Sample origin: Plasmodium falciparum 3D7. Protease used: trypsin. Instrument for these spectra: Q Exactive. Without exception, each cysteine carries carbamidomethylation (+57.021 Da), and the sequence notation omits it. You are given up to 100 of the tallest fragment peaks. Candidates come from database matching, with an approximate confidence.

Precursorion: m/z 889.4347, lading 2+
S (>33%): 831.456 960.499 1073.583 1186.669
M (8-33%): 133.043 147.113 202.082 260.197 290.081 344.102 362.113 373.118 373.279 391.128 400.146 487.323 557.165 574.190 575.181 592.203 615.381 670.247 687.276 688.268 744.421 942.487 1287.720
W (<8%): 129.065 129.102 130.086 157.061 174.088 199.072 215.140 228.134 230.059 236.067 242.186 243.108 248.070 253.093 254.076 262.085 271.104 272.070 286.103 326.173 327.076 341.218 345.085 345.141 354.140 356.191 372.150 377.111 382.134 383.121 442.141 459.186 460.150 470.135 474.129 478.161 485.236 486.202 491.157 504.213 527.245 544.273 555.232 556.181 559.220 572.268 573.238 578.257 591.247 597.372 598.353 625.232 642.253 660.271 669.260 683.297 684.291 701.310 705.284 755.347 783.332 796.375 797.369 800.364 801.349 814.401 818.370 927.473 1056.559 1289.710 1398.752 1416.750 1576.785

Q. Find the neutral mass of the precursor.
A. Neutral mass: 1776.855 Da; formula: (m/z − 1.00728) × 2.

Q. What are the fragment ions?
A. [(147.113, "y1 +K"), (260.197, "y2 +L"), (373.279, "y3 +L"), (487.323, "y4 +N"), (615.381, "y5 +Q"), (744.421, "y6 +E"), (831.456, "y7 +S"), (960.499, "y8 +E"), (1073.583, "y9 +L"), (1186.669, "y10 +L"), (1287.720, "y11 +T"), (1416.750, "y12 +E"), (1576.785, "y13 +C"), (202.082, "b2 +NS"), (362.113, "b3 +C"), (491.157, "b4 +E"), (592.203, "b5 +T"), (705.284, "b6 +L"), (818.370, "b7 +L"), (129.102, "y1-18"), (130.086, "y1-17"), (242.186, "y2-18"), (598.353, "y5-17"), (942.487, "y8-18"), (1056.559, "y9-17"), (1398.752, "y12-18"), (344.102, "b3-18"), (345.085, "b3-17"), (474.129, "b4-17"), (574.190, "b5-18"), (575.181, "b5-17"), (687.276, "b6-18"), (800.364, "b7-18"), (801.349, "b7-17"), (174.088, "a2"), (215.140, "internal-TL"), (228.134, "internal-NL"), (230.059, "internal-SC-18"), (243.108, "internal-QN"), (248.070, "internal-SC"), (262.085, "internal-CE-28"), (272.070, "internal-CE-18"), (290.081, "internal-CE"), (341.218, "internal-NLL"), (345.141, "internal-SEQ"), (354.140, "internal-EQN-18"), (356.191, "internal-QNL"), (372.150, "internal-EQN"), (373.118, "internal-CET-18"), (377.111, "internal-SCE"), (391.128, "internal-CET"), (459.186, "internal-SEQN"), (478.161, "internal-SCET"), (485.236, "internal-EQNL"), (504.213, "internal-CETL"), (133.043, "Imm-C(cam)")]

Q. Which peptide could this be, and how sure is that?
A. NSCETLLESEQNLLK
Est. probability: 99%

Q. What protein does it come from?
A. Inner membrane complex sub-compartment protein 3 (PF3D7_1460600, Q8IKM6), residues 94 to 108.